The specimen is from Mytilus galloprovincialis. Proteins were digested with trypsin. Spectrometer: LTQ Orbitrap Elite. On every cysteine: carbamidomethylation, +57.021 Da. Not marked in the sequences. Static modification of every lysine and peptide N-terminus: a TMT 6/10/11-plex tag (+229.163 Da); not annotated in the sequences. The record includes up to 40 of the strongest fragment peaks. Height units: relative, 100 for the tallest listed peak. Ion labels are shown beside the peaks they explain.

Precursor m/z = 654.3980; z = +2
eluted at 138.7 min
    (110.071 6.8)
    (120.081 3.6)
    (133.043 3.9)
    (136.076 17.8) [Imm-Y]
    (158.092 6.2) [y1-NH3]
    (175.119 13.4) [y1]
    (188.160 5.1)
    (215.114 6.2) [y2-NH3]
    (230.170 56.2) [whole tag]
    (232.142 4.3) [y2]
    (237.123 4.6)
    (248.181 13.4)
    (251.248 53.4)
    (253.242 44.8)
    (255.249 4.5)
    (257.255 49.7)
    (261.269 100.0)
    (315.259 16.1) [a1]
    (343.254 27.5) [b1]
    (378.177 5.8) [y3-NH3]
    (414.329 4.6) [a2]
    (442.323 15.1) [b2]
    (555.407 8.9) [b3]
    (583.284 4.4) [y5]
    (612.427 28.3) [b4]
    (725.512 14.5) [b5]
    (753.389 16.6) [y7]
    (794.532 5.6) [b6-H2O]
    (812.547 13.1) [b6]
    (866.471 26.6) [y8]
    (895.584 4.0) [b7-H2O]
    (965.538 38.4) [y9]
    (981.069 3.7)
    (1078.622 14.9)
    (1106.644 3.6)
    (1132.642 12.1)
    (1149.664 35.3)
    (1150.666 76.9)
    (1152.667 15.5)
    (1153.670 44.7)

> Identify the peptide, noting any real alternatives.
LVLGISTYGR (confidence 98%)

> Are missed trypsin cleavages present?
No site was missed.

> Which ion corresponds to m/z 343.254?
The ion observed at m/z 343.254 is b1. It represents the first residue (L), charge 1+.

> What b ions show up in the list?
b1, b2, b3, b4, b5 and b6.